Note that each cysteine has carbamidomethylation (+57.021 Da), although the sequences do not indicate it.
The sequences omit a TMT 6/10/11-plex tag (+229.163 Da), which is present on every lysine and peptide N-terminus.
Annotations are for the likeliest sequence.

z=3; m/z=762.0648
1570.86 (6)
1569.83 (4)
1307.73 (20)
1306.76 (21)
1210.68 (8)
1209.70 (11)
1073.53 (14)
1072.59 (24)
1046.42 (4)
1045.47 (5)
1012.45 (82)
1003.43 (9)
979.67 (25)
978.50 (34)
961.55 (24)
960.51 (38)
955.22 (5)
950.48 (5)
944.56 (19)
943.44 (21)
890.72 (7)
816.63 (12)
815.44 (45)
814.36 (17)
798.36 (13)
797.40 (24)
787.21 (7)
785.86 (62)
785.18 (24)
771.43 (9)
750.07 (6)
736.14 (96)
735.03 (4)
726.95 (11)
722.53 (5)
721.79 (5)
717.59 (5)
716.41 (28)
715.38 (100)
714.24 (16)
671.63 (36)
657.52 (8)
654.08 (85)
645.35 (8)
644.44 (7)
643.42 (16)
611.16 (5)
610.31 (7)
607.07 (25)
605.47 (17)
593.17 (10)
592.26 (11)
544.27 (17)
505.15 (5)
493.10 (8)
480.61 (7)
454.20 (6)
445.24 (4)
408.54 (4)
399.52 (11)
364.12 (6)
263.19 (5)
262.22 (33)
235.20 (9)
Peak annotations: y(2) +SR 262.22, y(5) +GAD 505.15, y(7) +PL 715.38, y(8) +V 814.36, y(9) +E 943.44, y(10) +E 1072.59, y(11)++ +H 605.47, y(12)++ +P 654.08, y(14) +TY 1570.86, b(3) +AGS 445.24, b(4) +V 544.27, b(5) +V 643.42, b(7) +AT 815.44, b(8) +Y 978.50, b(10)++ +PH 607.07, b(11)++ +E 671.63, b(12)++ +E 736.14, b(13) +V 1569.83, b(15)++ +PL 890.72, b(18)++ +GAD 1012.45, b(8)-H2O 960.51, a(8) 950.48, b(12)-H2O++ or y(13)-NH3++ 726.95, y(14)++ or b(13)++ 785.86, b(7)-H2O or y(8)-NH3 797.40, b(18)-H2O++ or b(18)-NH3++ 1003.43, b(5) M+1 644.44, y(7) M+1 716.41, b(7) M+1 816.63, b(8)-H2O M+1 961.55, b(8) M+1 979.67, y(10) M+1 1073.53
Candidate: AGSVVATYPHEEVPLGADSR
Conf.: 0.99
PTMs: only the fixed ones
Chemical formula: C97[13C]4H159N26[15N]O33
Calculated mass: 2283.1698 Da
Precursor error: +1.2 ppm
Cleavages seen: 13 of 19
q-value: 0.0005
From protein: Alpha-glucosidase 2 (PAPYR_2703, A0ABQ8UNW1)
Neutral mass: 2283.173 Da
Order taken from the database: A1-S3, P14-L15, G16-D18, S19-R20

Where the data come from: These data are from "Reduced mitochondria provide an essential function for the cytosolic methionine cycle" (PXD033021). Species sampled: Paratrimastix pyriformis. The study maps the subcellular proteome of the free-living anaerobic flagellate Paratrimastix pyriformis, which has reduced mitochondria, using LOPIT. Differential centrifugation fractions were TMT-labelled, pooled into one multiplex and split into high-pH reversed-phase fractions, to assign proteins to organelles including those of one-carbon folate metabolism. Recorded for this sample: material: cells; tmt channels: differential centrifugation subcellular fractions (LOPIT). Protein digestion was performed with trypsin. MS instrument: Orbitrap Fusion | fragmentation: CID. Low-resolution MS/MS; allow 0.5 m/z on fragment masses.